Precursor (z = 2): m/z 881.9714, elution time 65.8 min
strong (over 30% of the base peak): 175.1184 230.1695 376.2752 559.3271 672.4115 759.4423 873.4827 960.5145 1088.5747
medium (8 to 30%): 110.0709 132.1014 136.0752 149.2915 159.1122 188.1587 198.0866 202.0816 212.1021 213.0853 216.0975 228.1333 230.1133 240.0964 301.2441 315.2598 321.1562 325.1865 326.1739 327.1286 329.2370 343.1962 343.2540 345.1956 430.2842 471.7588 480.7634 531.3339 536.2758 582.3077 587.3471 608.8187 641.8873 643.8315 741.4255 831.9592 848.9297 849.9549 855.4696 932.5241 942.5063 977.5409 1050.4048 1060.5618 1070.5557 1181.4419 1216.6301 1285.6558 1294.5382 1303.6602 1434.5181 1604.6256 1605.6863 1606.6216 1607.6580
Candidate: (tmt)-LSELSNSQQSVQTL, confident
Mods: a TMT 6/10/11-plex tag on the N-terminus
Monoisotopic mass: 1761.9311 Da
Explained intensity: 59%
Cleavages seen: 11 of 13
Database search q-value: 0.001
Specificity: one end was not made by the enzyme
Residues the ladder does not order: V11-T13
Annotated peaks: y1 132.1014 | SQ-H2O internal 198.0866 | SN internal 202.0816 | QT-H2O internal 212.1021 | SQ internal 216.0975 | VQ internal 228.1333 | QT internal 230.1133 | tag ion 230.1695 | a1 315.2598 | y3-H2O 343.1962 | b1 343.2540 | b2 430.2842 | a3 531.3339 | b3 559.3271 | b4 672.4115 | b5-H2O 741.4255 | b5 759.4423 | b6-H2O 855.4696 | b6 873.4827 | a7 932.5241 | b7-H2O 942.5063 | b7 960.5145 | b8-H2O 1070.5557 | b8 1088.5747 | b9 1216.6301 | b10-H2O 1285.6558 | b10 1303.6602

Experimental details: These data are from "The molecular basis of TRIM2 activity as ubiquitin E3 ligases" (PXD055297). Species listed for the study: Homo sapiens and Mus musculus. Experimental condition: method: TMT isobaric labelling, high pH reversed-phase fractionation, nanoLC-MS/MS DDA; fraction: fraction 10. The proteins had been digested by trypsin. The fragmentation method was HCD.